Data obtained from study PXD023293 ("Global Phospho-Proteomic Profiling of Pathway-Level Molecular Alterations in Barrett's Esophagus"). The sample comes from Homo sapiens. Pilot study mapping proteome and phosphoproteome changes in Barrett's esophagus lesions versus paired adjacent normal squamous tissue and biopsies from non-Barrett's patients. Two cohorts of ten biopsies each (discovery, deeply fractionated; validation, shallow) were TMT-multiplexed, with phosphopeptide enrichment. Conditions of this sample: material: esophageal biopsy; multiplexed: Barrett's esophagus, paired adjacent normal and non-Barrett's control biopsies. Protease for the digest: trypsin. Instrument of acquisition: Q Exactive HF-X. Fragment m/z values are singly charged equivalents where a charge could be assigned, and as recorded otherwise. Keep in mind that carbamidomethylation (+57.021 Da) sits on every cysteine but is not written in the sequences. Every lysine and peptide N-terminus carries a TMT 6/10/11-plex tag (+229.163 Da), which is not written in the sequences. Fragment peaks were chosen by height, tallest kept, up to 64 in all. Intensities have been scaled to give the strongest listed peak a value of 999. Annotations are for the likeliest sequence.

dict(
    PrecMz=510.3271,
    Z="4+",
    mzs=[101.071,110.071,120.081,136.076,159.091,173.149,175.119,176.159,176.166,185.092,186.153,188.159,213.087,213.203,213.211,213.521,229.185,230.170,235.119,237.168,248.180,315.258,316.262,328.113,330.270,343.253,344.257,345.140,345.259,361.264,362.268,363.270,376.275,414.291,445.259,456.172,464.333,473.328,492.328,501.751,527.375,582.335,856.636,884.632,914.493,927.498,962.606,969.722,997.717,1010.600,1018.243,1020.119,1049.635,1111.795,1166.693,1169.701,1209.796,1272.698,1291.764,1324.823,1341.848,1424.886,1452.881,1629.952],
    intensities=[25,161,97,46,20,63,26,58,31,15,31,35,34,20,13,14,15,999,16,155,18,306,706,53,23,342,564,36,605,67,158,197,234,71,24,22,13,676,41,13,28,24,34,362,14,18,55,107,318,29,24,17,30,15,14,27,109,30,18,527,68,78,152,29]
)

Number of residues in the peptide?
Peptide length = 12 residues.

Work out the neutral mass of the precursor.
Computed: 2037.279 Da. Method: (m/z − 1.00728) × 4.

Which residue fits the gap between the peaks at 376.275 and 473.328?
gap=97.053; residue=proline (P); residue mass=97.053

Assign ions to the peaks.
y1 (376.275) | y2 (473.328) | y2++ (237.168) | b1 (343.253) | b2 (414.291) | b3 (527.375) | b4 (884.632) | b5 (997.717) | b7 (1209.796) | b8 (1324.823) | b9 (1452.881) | y6-NH3 (927.498) | a1 (315.258) | a4 (856.636) | a5 (969.722) | a9 (1424.886) | internal PD-CO (185.092) | internal PD (213.087) | internal PDD (328.113) | internal PDDQ (456.172) | Imm-Q (101.071) | tag ion (230.170)

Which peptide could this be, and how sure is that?
* LAIKLPDDQIPK [confident]

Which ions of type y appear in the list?
y1 and y2.

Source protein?
ATP-dependent 6-phosphofructokinase, platelet type (PFKP, Q01813), residues 397 to 408.

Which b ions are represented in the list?
b1, b2, b3, b4, b5, b7, b8 and b9.